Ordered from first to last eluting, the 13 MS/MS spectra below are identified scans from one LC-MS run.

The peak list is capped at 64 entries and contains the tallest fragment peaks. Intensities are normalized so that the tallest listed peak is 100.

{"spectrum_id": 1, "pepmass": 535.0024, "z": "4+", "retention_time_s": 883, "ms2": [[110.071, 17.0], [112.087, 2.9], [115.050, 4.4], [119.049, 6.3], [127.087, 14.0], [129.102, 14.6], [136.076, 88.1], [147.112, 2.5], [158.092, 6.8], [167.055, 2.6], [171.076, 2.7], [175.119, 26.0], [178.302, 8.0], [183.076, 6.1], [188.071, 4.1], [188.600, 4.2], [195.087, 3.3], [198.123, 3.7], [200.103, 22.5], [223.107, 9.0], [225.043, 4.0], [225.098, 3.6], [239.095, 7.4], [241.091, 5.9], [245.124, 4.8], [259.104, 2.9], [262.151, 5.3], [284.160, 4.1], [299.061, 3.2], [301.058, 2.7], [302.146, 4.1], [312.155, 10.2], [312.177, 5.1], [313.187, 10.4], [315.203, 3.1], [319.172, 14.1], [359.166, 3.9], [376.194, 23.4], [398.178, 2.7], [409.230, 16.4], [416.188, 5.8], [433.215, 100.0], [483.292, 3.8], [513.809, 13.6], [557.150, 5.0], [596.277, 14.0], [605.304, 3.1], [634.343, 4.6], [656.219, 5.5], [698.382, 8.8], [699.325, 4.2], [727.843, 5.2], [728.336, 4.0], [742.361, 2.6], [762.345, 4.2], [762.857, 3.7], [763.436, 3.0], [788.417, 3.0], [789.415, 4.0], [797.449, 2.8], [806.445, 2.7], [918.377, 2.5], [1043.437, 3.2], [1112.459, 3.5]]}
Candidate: AQLVGHHSHTTGGGGGSYGGGSR
Estimated confidence: 90%
Other contenders: none found
Elemental formula: C87H133N33O31
Bonds covered: 9 of 22
Source protein: Uncharacterized protein (O3P69_000147, A0AAW0UXX3)
Location: 65-87
Organism: Scylla paramamosain
Observed mass: 2135.980 Da
Annotation:
110.071 → immonium H
112.087 → immonium R-NH3
115.050 → internal GG
136.076 → immonium Y
158.092 → y1-NH3
175.119 → y1
183.076 → b2-NH3
188.600 → y4 2+
195.087 → internal GH
200.103 → b2
225.098 → internal HS
245.124 → y2-NH3
259.104 → internal GGGS
262.151 → y2
302.146 → y3-NH3
313.187 → b3
319.172 → y3
359.166 → y4-NH3
376.194 → y4
416.188 → y5-NH3
433.215 → y5
596.277 → y6
727.843 → b16 2+
762.857 → b17-NH3 2+

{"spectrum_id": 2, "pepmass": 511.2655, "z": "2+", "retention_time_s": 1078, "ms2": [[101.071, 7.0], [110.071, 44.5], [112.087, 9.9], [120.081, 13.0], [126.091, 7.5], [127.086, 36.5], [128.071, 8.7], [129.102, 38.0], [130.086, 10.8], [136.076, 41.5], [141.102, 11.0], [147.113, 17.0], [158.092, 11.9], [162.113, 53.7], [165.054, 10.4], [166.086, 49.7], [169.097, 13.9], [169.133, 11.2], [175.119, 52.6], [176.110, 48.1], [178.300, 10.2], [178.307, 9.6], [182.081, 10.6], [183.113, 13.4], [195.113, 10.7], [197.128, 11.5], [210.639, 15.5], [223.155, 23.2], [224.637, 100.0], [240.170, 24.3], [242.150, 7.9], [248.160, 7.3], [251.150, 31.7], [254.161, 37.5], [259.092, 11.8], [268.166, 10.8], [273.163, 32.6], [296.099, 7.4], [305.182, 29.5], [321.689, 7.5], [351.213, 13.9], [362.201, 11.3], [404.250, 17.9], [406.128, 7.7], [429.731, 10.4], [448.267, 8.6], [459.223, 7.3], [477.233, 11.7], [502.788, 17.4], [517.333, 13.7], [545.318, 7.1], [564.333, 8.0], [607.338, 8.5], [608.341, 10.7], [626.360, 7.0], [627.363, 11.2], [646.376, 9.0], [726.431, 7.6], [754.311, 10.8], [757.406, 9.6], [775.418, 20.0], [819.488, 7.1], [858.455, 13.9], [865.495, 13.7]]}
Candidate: VM(ox)EEIVGTK
Estimated confidence: 90%
Other contenders: none found
Elemental formula: C43H76N10O16S
Bonds covered: 7 of 8
Source protein: Carboxypeptidase (O3P69_005946, A0AAW0U4V9)
Location: 416-424
Organism: Scylla paramamosain
Observed mass: 1020.516 Da
Annotation:
129.102 → y1-H2O
130.086 → y1-NH3
147.113 → y1
183.113 → b2-CH4SO
248.160 → y2
305.182 → y3
404.250 → y4
517.333 → y5
646.376 → y6
757.406 → y7-H2O
775.418 → y7
858.455 → y8-CH4SO

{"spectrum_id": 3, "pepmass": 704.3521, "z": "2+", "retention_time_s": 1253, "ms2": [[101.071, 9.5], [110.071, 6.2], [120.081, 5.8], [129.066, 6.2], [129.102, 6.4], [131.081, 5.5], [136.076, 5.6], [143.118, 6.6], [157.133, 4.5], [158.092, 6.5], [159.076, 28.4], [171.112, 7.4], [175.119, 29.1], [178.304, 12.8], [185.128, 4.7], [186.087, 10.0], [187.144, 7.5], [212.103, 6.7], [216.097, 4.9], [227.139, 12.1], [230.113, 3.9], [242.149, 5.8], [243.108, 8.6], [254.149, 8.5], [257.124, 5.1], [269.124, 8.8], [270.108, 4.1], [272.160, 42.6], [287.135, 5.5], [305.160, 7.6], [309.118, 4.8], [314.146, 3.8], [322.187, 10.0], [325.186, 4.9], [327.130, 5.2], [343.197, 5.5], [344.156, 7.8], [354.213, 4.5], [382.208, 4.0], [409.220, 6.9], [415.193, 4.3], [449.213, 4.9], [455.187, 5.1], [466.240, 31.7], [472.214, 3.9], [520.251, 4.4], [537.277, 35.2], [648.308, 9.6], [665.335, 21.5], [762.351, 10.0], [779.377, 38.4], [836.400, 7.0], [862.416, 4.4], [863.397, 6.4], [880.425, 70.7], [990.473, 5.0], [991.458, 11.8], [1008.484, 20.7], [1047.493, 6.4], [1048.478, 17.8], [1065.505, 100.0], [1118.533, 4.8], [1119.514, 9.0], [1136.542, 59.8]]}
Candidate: TGLAGQTNQAGSFR
Estimated confidence: 99%
Other contenders: none found
Elemental formula: C58H94N20O21
Bonds covered: 12 of 13
Source protein: Uncharacterized protein (O3P69_013936, A0AAW0SSE8)
Location: 76-89
Organism: Scylla paramamosain
Observed mass: 1406.690 Da
Annotation:
101.071 → immonium Q
120.081 → immonium F
129.066 → internal AG
131.081 → a2
143.118 → internal GL-CO
157.133 → internal LA-CO
158.092 → y1-NH3
159.076 → b2
171.112 → internal GL
175.119 → y1
185.128 → internal LA
186.087 → internal GQ
212.103 → internal QT-H2O
216.097 → internal TN
230.113 → internal QT
242.149 → internal GLA
243.108 → internal NQ
254.149 → b3-H2O
257.124 → internal AGQ
269.124 → internal GQT-H2O
272.160 → b3
287.135 → internal GQT
305.160 → y2-NH3
314.146 → internal NQA
322.187 → y2
325.186 → b4-H2O
343.197 → b4
344.156 → internal QTN
382.208 → b5-H2O
409.220 → y3
415.193 → internal TNQA
449.213 → y4-NH3
466.240 → y4
472.214 → internal QTNQ
520.251 → y5-NH3
537.277 → y5
648.308 → y6-NH3
665.335 → y6
762.351 → y7-NH3
779.377 → y7
862.416 → y8-H2O
863.397 → y8-NH3
880.425 → y8
990.473 → y9-H2O
991.458 → y9-NH3
1008.484 → y9
1047.493 → y10-H2O
1048.478 → y10-NH3
1065.505 → y10
1118.533 → y11-H2O
1119.514 → y11-NH3
1136.542 → y11

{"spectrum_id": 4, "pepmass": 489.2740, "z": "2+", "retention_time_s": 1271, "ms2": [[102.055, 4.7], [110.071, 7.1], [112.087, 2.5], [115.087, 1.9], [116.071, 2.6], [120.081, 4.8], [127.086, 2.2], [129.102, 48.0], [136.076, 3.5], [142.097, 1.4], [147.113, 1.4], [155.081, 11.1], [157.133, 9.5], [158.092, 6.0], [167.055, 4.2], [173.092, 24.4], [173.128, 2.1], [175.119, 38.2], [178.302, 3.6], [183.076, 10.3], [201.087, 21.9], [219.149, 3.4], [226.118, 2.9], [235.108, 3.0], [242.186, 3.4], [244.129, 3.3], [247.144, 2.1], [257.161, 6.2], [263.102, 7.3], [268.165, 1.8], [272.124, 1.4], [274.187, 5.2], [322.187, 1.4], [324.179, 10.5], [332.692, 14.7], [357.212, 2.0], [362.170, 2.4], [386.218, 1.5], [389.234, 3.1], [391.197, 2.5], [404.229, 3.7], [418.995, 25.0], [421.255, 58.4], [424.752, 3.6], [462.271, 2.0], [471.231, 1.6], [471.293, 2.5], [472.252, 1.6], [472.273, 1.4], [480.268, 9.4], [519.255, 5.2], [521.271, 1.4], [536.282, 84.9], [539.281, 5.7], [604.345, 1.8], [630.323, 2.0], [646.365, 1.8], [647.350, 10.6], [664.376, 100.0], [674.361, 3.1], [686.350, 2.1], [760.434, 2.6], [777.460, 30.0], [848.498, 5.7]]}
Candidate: EAIKDFVR
Estimated confidence: 99%
Other contenders: none found
Elemental formula: C44H72N12O13
Bonds covered: 7 of 7
Observed mass: 976.533 Da
Annotation:
102.055 → a1
112.087 → immonium R-NH3
120.081 → immonium F
158.092 → y1-NH3
173.092 → a2
175.119 → y1
183.076 → b2-H2O
201.087 → b2
219.149 → internal FV-CO
235.108 → internal DF-CO
242.186 → internal IK
244.129 → internal KD
247.144 → internal FV
257.161 → y2-NH3
263.102 → internal DF
274.187 → y2
324.179 → y5-NH3 2+
332.692 → y5 2+
357.212 → internal IKD
362.170 → internal DFV
389.234 → y6 2+
391.197 → internal KDF
404.229 → y3-NH3
421.255 → y3
424.752 → y7 2+
480.268 → precursor-H2O 2+
519.255 → y4-NH3
536.282 → y4
539.281 → b5-H2O
646.365 → y5-H2O
647.350 → y5-NH3
664.376 → y5
686.350 → b6-H2O
760.434 → y6-NH3
777.460 → y6
848.498 → y7

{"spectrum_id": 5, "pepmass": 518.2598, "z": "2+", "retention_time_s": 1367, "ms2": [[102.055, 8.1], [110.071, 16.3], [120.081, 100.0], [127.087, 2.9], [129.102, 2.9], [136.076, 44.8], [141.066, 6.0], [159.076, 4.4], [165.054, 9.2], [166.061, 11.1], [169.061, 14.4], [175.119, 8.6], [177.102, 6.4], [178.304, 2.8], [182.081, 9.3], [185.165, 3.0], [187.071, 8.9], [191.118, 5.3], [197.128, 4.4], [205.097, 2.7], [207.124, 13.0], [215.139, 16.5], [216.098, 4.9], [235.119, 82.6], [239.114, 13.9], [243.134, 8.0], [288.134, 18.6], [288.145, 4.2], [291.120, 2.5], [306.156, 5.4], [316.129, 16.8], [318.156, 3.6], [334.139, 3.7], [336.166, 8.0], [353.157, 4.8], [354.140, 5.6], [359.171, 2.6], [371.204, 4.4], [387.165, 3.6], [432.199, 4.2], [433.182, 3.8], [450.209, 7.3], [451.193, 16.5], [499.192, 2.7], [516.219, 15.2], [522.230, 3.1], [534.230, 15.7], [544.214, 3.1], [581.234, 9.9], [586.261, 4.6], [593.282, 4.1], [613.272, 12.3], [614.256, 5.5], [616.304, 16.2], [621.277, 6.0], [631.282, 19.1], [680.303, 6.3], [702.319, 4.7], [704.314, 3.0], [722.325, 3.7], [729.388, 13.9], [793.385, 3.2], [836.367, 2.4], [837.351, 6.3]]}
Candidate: ELLVSM(ox)GDR
Estimated confidence: 90%
Other contenders: none found
Elemental formula: C42H74N12O16S
Bonds covered: 4 of 8
Observed mass: 1034.505 Da
Annotation:
102.055 → a1
175.119 → y1
215.139 → a2
243.134 → b2
291.120 → y5 2+
581.234 → y5
616.304 → y6-CH4SO
680.303 → y6
729.388 → y7-CH4SO
793.385 → y7

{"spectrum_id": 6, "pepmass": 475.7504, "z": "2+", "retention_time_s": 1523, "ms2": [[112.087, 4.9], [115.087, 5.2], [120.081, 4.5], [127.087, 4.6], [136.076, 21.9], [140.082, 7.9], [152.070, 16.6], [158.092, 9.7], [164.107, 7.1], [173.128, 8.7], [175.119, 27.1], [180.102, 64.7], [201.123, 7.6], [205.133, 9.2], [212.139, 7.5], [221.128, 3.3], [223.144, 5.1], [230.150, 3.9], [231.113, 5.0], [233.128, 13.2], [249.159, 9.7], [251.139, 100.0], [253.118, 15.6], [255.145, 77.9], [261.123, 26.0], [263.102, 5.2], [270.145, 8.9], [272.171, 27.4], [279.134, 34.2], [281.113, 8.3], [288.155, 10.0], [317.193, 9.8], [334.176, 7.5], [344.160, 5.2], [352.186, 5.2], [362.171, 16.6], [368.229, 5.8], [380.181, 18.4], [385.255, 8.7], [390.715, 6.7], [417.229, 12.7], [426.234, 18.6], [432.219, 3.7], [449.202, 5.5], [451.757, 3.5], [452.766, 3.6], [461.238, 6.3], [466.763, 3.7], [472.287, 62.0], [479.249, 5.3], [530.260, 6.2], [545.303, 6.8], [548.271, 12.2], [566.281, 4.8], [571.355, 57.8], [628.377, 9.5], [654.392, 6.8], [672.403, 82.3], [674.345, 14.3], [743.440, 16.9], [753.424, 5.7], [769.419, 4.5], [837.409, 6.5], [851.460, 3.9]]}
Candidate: LYEIDAAR
Estimated confidence: 90%
Other contenders: none found
Elemental formula: C42H67N11O14
Bonds covered: 6 of 7
Source protein: Large ribosomal subunit protein uL23 N-terminal domain-containing protein (O3P69_002228, A0AAW0V678)
Location: 390-397
Organism: Scylla paramamosain
Observed mass: 949.486 Da
Annotation:
112.087 → immonium R-NH3
136.076 → immonium Y
158.092 → y1-NH3
175.119 → y1
249.159 → a2
317.193 → y3
432.219 → y4
545.303 → y5
674.345 → y6
837.409 → y7

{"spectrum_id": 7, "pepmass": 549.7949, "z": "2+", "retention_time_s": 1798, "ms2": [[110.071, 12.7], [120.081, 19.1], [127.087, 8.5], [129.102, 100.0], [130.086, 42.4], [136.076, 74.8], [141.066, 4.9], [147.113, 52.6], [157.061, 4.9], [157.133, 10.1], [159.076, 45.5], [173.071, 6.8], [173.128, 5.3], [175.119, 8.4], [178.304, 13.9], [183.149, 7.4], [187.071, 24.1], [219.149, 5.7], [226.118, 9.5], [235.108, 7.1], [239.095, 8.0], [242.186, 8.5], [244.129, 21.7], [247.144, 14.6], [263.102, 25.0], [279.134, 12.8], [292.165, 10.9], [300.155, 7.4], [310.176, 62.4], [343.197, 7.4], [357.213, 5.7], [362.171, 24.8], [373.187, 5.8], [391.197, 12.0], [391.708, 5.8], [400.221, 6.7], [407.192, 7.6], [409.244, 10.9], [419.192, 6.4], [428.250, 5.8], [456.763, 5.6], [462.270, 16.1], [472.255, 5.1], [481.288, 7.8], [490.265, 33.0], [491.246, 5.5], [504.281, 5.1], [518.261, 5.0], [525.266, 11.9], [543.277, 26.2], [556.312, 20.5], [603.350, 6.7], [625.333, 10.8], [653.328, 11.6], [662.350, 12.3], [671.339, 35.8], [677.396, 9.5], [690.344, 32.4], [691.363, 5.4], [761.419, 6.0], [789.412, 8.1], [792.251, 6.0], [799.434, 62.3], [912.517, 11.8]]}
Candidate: DAIKDFVYK
Estimated confidence: 99%
Other contenders: none found
Elemental formula: C52H79N11O15
Bonds covered: 7 of 8
Source protein: ALF2 (O3P69_004148, A4ZPI9)
Location: 97-105
Organism: Scylla paramamosain
Observed mass: 1097.575 Da
Annotation:
120.081 → immonium F
129.102 → y1-H2O
130.086 → y1-NH3
136.076 → immonium Y
147.113 → y1
159.076 → a2
187.071 → b2
219.149 → internal FV-CO
235.108 → internal DF-CO
242.186 → internal IK
244.129 → internal KD
247.144 → internal FV
263.102 → internal DF
292.165 → y2-H2O
300.155 → b3
310.176 → y2
357.213 → internal IKD
362.171 → internal DFV
391.197 → internal KDF
391.708 → y6-NH3 2+
400.221 → y6 2+
409.244 → y3
428.250 → b4
456.763 → y7 2+
490.265 → internal KDFV
504.281 → internal IKDF
525.266 → b5-H2O
543.277 → b5
556.312 → y4
653.328 → y5-H2O
662.350 → a6
671.339 → y5
690.344 → b6
761.419 → a7
789.412 → b7
799.434 → y6
912.517 → y7

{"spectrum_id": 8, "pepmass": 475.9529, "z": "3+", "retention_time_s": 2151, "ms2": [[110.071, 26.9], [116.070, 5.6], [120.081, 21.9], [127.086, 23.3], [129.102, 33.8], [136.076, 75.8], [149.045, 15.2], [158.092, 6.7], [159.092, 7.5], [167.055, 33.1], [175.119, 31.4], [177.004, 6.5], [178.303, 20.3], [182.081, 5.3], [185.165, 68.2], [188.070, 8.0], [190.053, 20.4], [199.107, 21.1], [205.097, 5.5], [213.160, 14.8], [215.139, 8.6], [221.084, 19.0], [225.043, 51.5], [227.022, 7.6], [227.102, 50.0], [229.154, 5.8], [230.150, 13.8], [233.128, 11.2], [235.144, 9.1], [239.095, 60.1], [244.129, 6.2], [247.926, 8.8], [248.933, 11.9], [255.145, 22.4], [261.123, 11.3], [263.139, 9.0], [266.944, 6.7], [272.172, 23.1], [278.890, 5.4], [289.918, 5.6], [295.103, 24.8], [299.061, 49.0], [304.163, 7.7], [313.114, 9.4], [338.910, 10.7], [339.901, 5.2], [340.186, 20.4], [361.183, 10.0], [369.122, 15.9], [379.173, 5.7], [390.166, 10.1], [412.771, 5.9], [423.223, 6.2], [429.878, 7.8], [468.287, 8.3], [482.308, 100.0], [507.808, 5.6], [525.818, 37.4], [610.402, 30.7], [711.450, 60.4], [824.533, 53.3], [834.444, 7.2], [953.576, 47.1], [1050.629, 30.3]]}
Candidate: LVYPELTKPIPR
Estimated confidence: 99%
Other contenders: none found
Elemental formula: C68H112N16O17
Bonds covered: 9 of 11
Source protein: 18 kDa Sin3-associated polypeptide (O3P69_020473, A0AAW0TLW4)
Location: 90-101
Organism: Scylla paramamosain
Observed mass: 1424.837 Da
Annotation:
136.076 → immonium Y
158.092 → y1-NH3
175.119 → y1
185.165 → a2
199.107 → internal PE-CO
213.160 → b2
215.139 → internal LT
227.102 → internal PE
230.150 → internal TK
233.128 → internal YP-CO
235.144 → internal VY-CO
255.145 → y2-NH3
261.123 → internal YP
263.139 → internal VY
272.172 → y2
340.186 → internal PEL
390.166 → internal YPE
412.771 → y7 2+
468.287 → y8-H2O 2+
482.308 → y4
525.818 → y9 2+
610.402 → y5
711.450 → y6
824.533 → y7
953.576 → y8
1050.629 → y9

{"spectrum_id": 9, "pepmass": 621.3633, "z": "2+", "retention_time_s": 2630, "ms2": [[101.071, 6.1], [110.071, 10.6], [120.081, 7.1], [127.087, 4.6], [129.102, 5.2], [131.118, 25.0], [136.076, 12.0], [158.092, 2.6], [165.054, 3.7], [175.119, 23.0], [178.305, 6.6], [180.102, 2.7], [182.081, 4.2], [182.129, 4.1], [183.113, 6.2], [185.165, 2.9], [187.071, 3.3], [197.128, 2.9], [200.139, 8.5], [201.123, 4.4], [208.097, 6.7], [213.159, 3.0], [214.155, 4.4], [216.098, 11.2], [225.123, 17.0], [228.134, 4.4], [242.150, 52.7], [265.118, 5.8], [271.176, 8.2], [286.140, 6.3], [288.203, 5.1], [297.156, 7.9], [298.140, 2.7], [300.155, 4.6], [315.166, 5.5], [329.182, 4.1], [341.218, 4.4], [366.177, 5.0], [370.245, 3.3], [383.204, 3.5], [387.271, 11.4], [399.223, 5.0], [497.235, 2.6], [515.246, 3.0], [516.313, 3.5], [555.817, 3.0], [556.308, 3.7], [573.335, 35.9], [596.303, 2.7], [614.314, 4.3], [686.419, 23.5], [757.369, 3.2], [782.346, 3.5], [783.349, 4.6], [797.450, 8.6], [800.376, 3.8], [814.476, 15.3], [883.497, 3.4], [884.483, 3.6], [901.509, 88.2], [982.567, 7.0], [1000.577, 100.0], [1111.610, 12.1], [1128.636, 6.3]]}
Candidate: IQVSQIGEVLR
Estimated confidence: 99%
Other contenders: none found
Elemental formula: C54H96N16O17
Bonds covered: 10 of 10
Observed mass: 1240.712 Da
Annotation:
101.071 → immonium Q
158.092 → y1-NH3
175.119 → y1
185.165 → internal VL-CO
187.071 → internal GE
200.139 → internal QV-CO
213.159 → internal VL
214.155 → a2
216.098 → internal SQ
225.123 → b2-NH3
228.134 → internal QV
242.150 → b2
271.176 → y2-NH3
286.140 → internal GEV
288.203 → y2
297.156 → internal QVS-H2O
300.155 → internal IGE
315.166 → internal QVS
329.182 → internal SQI
341.218 → b3
370.245 → y3-NH3
387.271 → y3
399.223 → internal IGEV
516.313 → y4
555.817 → y10-H2O 2+
556.308 → b5
573.335 → y5
686.419 → y6
797.450 → y7-NH3
814.476 → y7
883.497 → y8-H2O
884.483 → y8-NH3
901.509 → y8
982.567 → y9-H2O
1000.577 → y9
1111.610 → y10-NH3
1128.636 → y10

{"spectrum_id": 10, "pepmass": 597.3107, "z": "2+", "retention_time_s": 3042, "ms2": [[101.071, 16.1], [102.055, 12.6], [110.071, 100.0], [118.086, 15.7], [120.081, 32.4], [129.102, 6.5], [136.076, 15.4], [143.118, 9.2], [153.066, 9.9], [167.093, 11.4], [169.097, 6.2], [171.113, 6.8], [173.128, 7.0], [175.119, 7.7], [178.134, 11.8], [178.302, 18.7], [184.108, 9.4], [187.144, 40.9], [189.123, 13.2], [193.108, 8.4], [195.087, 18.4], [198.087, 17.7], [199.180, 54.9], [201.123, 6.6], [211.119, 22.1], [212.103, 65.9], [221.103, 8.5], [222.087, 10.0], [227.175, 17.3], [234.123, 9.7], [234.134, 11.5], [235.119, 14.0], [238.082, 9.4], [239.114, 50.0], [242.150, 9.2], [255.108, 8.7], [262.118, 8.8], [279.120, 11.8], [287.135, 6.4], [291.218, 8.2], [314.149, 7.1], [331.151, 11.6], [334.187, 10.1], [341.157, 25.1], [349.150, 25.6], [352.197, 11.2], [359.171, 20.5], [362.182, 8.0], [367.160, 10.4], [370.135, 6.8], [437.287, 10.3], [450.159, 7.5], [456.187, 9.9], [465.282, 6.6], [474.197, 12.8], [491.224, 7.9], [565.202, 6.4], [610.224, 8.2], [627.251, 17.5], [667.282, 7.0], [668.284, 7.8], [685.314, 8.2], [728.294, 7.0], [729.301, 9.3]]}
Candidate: TGQGFVSSLQAV
Estimated confidence: 90%
Other contenders: none found
Elemental formula: C52H84N14O18
Bonds covered: 4 of 11
Source protein: Uncharacterized protein (O3P69_016774, A0AAW0SZG3)
Location: 193-204
Organism: Scylla paramamosain
Observed mass: 1192.607 Da
Annotation:
101.071 → immonium Q
118.086 → y1
120.081 → immonium F
171.113 → y2-H2O
189.123 → y2
287.135 → b3
474.197 → b5-NH3
491.224 → b5

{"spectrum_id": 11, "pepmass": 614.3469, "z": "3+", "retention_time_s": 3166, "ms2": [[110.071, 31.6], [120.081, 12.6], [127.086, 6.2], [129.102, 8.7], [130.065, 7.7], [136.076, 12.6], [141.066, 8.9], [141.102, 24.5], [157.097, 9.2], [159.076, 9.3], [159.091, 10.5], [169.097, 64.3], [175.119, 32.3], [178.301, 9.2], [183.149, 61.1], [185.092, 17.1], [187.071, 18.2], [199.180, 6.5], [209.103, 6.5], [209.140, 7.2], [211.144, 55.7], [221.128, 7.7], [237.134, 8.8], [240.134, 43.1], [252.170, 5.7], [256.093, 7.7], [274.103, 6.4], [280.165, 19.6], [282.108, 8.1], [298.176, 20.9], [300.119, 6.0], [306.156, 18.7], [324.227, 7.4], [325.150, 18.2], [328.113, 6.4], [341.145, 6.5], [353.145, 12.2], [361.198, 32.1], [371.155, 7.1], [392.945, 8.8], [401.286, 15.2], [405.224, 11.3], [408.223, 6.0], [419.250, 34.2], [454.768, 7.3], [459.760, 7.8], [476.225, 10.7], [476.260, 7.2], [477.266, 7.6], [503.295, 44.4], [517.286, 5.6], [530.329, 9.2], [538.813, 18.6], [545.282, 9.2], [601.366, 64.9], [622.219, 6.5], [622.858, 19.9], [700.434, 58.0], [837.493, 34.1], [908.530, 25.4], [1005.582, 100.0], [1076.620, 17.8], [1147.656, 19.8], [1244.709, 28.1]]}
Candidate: ADSPIIPAAPAHVAELLR
Estimated confidence: 99%
Other contenders: none found
Elemental formula: C83H137N23O24
Bonds covered: 14 of 17
Source protein: Uncharacterized protein (O3P69_013761, A0AAW0SQF7)
Location: 170-187
Organism: Scylla paramamosain
Observed mass: 1840.019 Da
Annotation:
110.071 → immonium H
141.102 → internal PA-CO
157.097 → internal SP-CO
159.076 → a2
169.097 → internal PA
175.119 → y1
183.149 → internal PI-CO
185.092 → internal SP
187.071 → b2
209.103 → internal AH
209.140 → internal HV-CO
211.144 → internal PI
237.134 → internal HV
240.134 → internal PAA
256.093 → b3-H2O
274.103 → b3
280.165 → internal SPI-H2O
282.108 → internal DSP-H2O
298.176 → internal SPI
300.119 → internal DSP
306.156 → internal PAH
324.227 → internal PII
353.145 → b4-H2O
371.155 → b4
401.286 → y3
405.224 → internal PAHV
408.223 → internal PAAPA
419.250 → y7 2+
454.768 → y8 2+
476.260 → internal PAHVA
503.295 → y9 2+
530.329 → y4
538.813 → y10 2+
545.282 → internal PAAPAH
601.366 → y5
622.858 → y12 2+
700.434 → y6
837.493 → y7
908.530 → y8
1005.582 → y9
1076.620 → y10
1147.656 → y11
1244.709 → y12

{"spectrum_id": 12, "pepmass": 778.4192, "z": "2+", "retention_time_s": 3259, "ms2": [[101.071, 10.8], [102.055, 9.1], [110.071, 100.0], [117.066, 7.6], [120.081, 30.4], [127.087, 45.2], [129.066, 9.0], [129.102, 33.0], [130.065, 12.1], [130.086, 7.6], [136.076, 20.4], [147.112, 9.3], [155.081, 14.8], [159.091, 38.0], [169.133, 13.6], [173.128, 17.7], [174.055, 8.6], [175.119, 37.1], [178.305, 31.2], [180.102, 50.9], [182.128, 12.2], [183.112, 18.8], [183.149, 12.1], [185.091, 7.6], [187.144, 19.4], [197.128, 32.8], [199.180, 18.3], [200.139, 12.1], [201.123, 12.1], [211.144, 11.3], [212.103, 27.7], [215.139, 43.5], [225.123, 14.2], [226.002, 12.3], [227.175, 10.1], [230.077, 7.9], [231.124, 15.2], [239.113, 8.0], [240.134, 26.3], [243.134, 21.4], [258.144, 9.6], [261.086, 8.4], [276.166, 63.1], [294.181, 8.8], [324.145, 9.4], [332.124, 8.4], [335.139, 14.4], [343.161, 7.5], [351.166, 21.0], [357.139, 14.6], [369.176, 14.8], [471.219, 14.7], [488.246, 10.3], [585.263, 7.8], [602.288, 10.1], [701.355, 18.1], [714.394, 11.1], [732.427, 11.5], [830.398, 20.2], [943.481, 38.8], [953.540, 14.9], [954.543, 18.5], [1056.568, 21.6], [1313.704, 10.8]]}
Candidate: EIGSLILEVNPDTR
Estimated confidence: 99%
Other contenders: none found
Elemental formula: C67H114N18O24
Bonds covered: 9 of 13
Source protein: 18 kDa Sin3-associated polypeptide (O3P69_020473, A0AAW0TLW4)
Location: 67-80
Organism: Scylla paramamosain
Observed mass: 1554.824 Da
Annotation:
102.055 → a1
175.119 → y1
215.139 → a2
225.123 → b2-H2O
240.134 → internal IGS-H2O
243.134 → b2
258.144 → internal IGS
276.166 → y2
343.161 → internal EVN
369.176 → b4-H2O
471.219 → y4-NH3
488.246 → y4
585.263 → y5-NH3
602.288 → y5
701.355 → y6
830.398 → y7
943.481 → y8
954.543 → b9
1056.568 → y9
1313.704 → y12

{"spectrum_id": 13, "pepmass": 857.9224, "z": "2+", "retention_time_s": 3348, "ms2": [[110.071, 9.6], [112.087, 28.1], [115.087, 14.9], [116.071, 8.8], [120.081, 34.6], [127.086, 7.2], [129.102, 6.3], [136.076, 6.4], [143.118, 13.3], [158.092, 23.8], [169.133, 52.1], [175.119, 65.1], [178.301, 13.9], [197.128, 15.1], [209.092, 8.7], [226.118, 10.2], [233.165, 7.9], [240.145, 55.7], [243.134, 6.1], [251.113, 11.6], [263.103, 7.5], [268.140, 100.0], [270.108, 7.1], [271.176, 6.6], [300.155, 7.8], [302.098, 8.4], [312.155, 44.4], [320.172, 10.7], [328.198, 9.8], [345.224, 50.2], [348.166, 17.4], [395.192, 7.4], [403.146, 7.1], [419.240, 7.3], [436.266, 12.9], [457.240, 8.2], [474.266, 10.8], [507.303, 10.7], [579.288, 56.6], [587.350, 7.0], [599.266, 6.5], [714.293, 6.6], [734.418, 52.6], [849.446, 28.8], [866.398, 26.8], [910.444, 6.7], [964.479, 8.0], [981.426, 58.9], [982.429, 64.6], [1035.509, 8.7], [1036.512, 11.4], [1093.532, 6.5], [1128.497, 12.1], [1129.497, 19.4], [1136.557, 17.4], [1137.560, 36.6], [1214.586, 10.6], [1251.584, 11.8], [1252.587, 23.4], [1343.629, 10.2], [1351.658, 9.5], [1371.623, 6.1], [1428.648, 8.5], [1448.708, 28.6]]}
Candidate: (pyro)-QRPVDTADDFIEGLR
Estimated confidence: 99%
Other contenders: none found
Elemental formula: C74H115N21O26
Bonds covered: 11 of 14
Source protein: EF-hand domain-containing protein (O3P69_003673, A0AAW0UJF5)
Location: 163-177
Organism: Scylla paramamosain
Observed mass: 1713.830 Da
Annotation:
112.087 → immonium R-NH3
120.081 → immonium F
158.092 → y1-NH3
169.133 → internal PV-CO
175.119 → y1
197.128 → internal PV
240.145 → a2
243.134 → internal IE
251.113 → b2-NH3
263.103 → internal DF
268.140 → b2
271.176 → y2-NH3
300.155 → internal IEG
302.098 → internal ADD
312.155 → internal PVD
328.198 → y3-NH3
345.224 → y3
348.166 → b3-NH3
403.146 → internal DTAD
457.240 → y4-NH3
474.266 → y4
579.288 → b5
587.350 → y5
599.266 → internal PVDTAD
734.418 → y6
849.446 → y7
866.398 → b8
964.479 → y8
981.426 → b9
982.429 → b9 isotope
1035.509 → y9
1128.497 → b10
1136.557 → y10
1251.584 → y11

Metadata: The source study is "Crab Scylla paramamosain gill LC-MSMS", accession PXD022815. Taxonomy: Scylla paramamosain. Label-free proteomics of mud crab gills to study responses to low (5 ppt) and high (33 ppt) salinity compared with 25 ppt control, after 6 hours and 10 days of exposure. Three individuals per group were sampled. Protein cleavage by trypsin. MS/MS on Orbitrap Fusion Lumos, fragmentation by HCD.